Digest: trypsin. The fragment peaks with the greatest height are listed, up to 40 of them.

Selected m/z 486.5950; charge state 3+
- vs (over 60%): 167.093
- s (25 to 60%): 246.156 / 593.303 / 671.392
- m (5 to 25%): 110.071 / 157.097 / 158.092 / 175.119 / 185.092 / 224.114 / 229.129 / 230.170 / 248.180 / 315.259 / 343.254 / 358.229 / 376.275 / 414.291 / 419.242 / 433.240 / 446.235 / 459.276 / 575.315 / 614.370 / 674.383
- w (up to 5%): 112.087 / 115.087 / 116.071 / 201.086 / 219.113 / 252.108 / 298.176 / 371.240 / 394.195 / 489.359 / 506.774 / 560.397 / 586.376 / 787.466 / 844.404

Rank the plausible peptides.
[TMT6plex]-LAAEGH[Carbamidomethyl]FAEAR (probable)

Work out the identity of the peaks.
y1 (175.119) | y2 (246.156) | y4 (446.235) | y5 (593.303) | y6++ (394.195) | y7 (844.404) | b1 (343.254) | b2 (414.291) | b4 (614.370) | b5 (671.392) | b6++ (433.240) | b7++ (506.774) | y1-NH3 (158.092) | y2-NH3 (229.129) | a1 (315.259) | a4 (586.376) | int AE (201.086) | int FA (219.113) | int GH[Carbamidomethyl]-CO (224.114) | int GH[Carbamidomethyl] (252.108) | imm(H) (110.071) | imm(R-NH3) (112.087) | tag ion (230.170)

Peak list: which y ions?
y1, y2, y4, y5, y6 and y7.

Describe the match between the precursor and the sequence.
The expected m/z is 486.5948, making the error +0.4 ppm.